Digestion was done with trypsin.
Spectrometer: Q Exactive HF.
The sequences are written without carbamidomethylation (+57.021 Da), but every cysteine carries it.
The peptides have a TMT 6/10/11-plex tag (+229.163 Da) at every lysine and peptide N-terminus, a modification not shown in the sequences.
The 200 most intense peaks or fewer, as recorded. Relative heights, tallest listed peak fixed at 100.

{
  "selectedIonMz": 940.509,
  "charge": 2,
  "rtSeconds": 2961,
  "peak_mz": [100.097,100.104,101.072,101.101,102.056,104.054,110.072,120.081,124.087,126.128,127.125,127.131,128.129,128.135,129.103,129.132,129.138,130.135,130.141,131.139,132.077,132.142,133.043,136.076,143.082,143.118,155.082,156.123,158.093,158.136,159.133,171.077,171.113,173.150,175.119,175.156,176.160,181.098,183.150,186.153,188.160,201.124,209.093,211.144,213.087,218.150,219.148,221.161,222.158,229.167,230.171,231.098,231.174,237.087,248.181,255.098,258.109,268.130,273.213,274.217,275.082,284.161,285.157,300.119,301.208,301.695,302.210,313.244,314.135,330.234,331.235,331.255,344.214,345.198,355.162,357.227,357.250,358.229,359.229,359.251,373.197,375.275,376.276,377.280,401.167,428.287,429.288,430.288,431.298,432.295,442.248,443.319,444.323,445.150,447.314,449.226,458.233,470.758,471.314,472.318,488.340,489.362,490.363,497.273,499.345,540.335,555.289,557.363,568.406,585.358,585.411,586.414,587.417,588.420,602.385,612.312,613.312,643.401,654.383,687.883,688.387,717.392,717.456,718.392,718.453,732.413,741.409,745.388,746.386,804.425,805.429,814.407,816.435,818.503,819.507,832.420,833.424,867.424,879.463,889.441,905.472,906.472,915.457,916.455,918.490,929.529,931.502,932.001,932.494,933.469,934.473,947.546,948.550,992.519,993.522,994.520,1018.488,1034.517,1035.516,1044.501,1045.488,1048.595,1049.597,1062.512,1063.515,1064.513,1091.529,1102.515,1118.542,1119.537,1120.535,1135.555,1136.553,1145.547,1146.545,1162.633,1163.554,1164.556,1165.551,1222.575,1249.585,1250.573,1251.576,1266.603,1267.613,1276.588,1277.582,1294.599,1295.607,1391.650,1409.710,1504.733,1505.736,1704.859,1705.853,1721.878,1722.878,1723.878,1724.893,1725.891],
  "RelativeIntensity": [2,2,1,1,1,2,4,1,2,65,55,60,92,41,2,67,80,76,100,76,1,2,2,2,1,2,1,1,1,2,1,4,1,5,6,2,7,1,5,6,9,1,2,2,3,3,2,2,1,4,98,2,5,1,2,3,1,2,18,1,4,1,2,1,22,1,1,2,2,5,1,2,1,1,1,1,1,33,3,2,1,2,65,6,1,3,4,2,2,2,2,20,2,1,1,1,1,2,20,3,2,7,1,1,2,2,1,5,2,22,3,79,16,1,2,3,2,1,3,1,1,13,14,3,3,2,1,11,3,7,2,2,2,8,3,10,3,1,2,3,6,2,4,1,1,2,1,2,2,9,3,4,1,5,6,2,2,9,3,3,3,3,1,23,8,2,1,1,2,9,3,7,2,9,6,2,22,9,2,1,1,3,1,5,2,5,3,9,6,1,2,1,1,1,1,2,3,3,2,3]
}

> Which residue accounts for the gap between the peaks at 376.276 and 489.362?
The step is 113.086; leucine or isoleucine (L/I) has residue mass 113.084 and matches it.

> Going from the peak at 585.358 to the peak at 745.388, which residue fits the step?
gap=160.030; residue=cysteine (C) with carbamidomethylation; residue mass=160.031

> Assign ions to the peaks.
376.276 y1, 489.362 y2, 586.414 y3, 717.456 y4, 818.503 y5, 947.546 y6, 1048.595 y7, 1409.710 y10, 301.208 b1, 358.229 b2, 471.314 b3, 585.358 b4, 745.388 b5, 832.420 b6, 933.469 b7, 1062.512 b8, 1163.554 b9, 1294.599 b10, 1391.650 b11, 1504.733 b12, 359.251 y1-NH3, 568.406 y3-H2O, 929.529 y6-H2O, 814.407 b6-H2O, 915.457 b7-H2O, 1044.501 b8-H2O, 1045.488 b8-NH3, 1145.547 b9-H2O, 1276.588 b10-H2O, 273.213 a1, 330.234 a2, 443.319 a3, 557.363 a4, 717.392 a5, 804.425 a6, 905.472 a7, 1034.517 a8, 1266.603 a10, 931.502 precursor-H2O++, 932.001 precursor-NH3++, 143.118 int(GL-CO), 171.113 int(GL), 183.150 int(PI-CO), 211.144 int(PI), 213.087 int(TE-H2O), 231.098 int(TE), 275.082 int(NC), 285.157 int(GLN), 102.056 E immonium, 104.054 M immonium, 133.043 C(cam) immonium, 230.171 whole tag, 126.128 reporter, 127.125 reporter, 127.131 reporter, 128.129 reporter, 128.135 reporter, 129.132 reporter, 129.138 reporter, 130.135 reporter, 130.141 reporter, 131.139 reporter, 132.142 reporter M+1, 231.174 whole tag M+1, 274.217 a1 M+1, 302.210 b1 M+1, 331.235 a2 M+1, 359.229 b2 M+1, 377.280 y1 M+1, 444.323 a3 M+1, 472.318 b3 M+1, 490.363 y2 M+1, 587.417 y3 M+1, 588.420 y3 M+2, 718.392 a5 M+1, 718.453 y4 M+1, 746.386 b5 M+1, 805.429 a6 M+1, 819.507 y5 M+1, 833.424 b6 M+1, 906.472 a7 M+1, 916.455 b7-H2O M+1, 934.473 b7 M+1, 948.550 y6 M+1, 1035.516 a8 M+1, 1049.597 y7 M+1, 1063.515 b8 M+1, 1064.513 b8 M+2, 1146.545 b9-H2O M+1, 1164.556 b9 M+1, 1165.551 b9 M+2, 1267.613 a10 M+1, 1277.582 b10-H2O M+1, 1295.607 b10 M+1, 1505.736 b12 M+1

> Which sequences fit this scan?
AGLNCSTETMPIK
Match confidence: secure